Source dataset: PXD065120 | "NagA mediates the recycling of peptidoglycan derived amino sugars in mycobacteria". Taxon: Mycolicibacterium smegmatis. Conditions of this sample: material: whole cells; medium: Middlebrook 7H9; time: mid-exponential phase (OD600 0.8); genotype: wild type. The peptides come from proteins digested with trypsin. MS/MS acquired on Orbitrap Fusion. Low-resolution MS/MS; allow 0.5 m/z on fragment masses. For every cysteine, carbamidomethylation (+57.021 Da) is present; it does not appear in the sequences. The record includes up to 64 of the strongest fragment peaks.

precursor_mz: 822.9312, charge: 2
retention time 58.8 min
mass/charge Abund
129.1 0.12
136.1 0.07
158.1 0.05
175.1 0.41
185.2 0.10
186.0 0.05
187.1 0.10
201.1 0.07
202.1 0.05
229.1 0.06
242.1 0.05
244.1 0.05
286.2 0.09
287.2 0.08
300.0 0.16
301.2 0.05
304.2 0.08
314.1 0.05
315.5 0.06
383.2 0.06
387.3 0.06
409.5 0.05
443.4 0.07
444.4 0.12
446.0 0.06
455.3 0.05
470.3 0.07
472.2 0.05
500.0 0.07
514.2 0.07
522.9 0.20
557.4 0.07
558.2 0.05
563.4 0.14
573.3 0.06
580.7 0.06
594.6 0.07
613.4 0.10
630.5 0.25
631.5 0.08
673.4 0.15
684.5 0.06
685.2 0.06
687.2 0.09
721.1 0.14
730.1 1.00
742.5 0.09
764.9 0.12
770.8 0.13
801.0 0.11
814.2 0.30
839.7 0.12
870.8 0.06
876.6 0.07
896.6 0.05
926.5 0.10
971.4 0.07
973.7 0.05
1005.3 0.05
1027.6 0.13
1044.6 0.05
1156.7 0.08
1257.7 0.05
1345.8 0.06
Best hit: ADIATETLAEGLRER - 99%
PTMs: none
Elemental formula: C68H117N21O26
Calculated monoisotopic mass: 1643.8479 Da
Precursor error: -0.0 ppm
Cleavages seen: 7 of 14
Measured neutral mass: 1643.848 Da
Explained peaks:
| m/z | ion |
|---|---|
| 158.1 | y1-NH3 |
| 175.1 | y1 |
| 187.1 | b2 |
| 286.2 | y2-H2O |
| 300.0 | b3 |
| 304.2 | y2 |
| 443.4 | y3-NH3 |
| 444.4 | a5 |
| 472.2 | b5 |
| 522.9 | y9(2+) |
| 613.4 | y5-NH3 |
| 630.5 | y5 |
| 631.5 | y5 isotope |
| 673.4 | y12(2+) |
| 684.5 | b7-H2O |
| 721.1 | y13-H2O(2+) |
| 730.1 | y13(2+) |
| 742.5 | y6-NH3 |
| 814.2 | parent-H2O(2+) |
| 926.5 | y8-NH3 |
| 1027.6 | y9-NH3 |
| 1156.7 | y10-NH3 |
| 1257.7 | y11-NH3 |
| 1345.8 | y12 |